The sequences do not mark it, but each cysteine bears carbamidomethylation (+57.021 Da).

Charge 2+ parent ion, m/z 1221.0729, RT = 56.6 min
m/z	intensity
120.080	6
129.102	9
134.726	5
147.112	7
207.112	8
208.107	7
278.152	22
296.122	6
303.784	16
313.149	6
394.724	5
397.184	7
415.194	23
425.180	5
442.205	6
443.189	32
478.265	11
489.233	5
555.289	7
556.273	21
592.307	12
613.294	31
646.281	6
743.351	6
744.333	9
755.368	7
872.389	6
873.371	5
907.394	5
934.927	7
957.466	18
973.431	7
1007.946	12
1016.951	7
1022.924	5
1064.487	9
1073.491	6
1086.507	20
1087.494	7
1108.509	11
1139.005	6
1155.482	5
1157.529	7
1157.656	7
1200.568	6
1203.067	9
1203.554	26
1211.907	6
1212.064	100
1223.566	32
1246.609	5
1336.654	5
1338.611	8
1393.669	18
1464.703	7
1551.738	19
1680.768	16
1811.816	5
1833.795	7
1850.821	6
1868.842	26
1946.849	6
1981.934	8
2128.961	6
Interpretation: QPSFLGMESAGIHETTYNSIMK [99%]
Modified residues: none | Calculated monoisotopic mass: 2440.1403 Da | Mass error: -3.7 ppm | Share of listed intensity explained: 76% | Cleavages seen: 18 of 21 | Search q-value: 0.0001 | From protein: Actin, cytoplasmic-like (LOC116305986, A0A6P8IXP3) | Location: 264-285 | Measured neutral mass: 2440.131 Da
Interpreted peaks:
| m/z | ion |
|---|---|
| 147.112 | y1+ |
| 278.152 | y2+ |
| 478.265 | y4+ |
| 592.307 | y5+ |
| 755.368 | y6+ |
| 957.466 | y8+ |
| 1086.507 | y9+ |
| 1223.566 | y10+ |
| 1336.654 | y11+ |
| 1393.669 | y12+ |
| 1464.703 | y13+ |
| 1551.738 | y14+ |
| 1680.768 | y15+ |
| 1811.816 | y16+ |
| 1868.842 | y17+ |
| 934.927 | y17++ |
| 1981.934 | y18+ |
| 2128.961 | y19+ |
| 1108.509 | y20++ |
| 313.149 | b3+ |
| 129.102 | y1-H2O+ |
| 1850.821 | y17-H2O+ |
| 208.107 | b2-H2O+ |
| 296.122 | b3-NH3+ |
| 442.205 | b4-H2O+ |
| 443.189 | b4-NH3+ |
| 555.289 | b5-H2O+ |
| 556.273 | b5-NH3+ |
| 613.294 | b6-NH3+ |
| 743.351 | b7-H2O+ |
| 744.333 | b7-NH3+ |
| 872.389 | b8-H2O+ |
| 873.371 | b8-NH3+ |
| 1087.494 | b11-H2O+ |
| 1200.568 | b12-H2O+ |
| 1338.611 | b13-NH3+ |
| 1946.849 | b18-NH3+ |
| 973.431 | b18-H2O++ |
| 1016.951 | b19-H2O++ |
| 1073.491 | b20-H2O++ |
| 1139.005 | b21-H2O++ |
| 1212.064 | precursor-H2O++ |
| 120.080 | Imm-F |

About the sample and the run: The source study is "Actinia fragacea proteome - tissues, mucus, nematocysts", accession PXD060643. The biological source of the sample is Actinia fragacea. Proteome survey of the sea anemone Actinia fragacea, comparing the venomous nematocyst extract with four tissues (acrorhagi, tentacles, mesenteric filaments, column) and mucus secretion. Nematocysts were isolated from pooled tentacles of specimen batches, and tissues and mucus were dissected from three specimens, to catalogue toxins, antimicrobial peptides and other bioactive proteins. Peptides were produced with trypsin as the protease. Fragmentation: HCD; instrument: Q Exactive HF.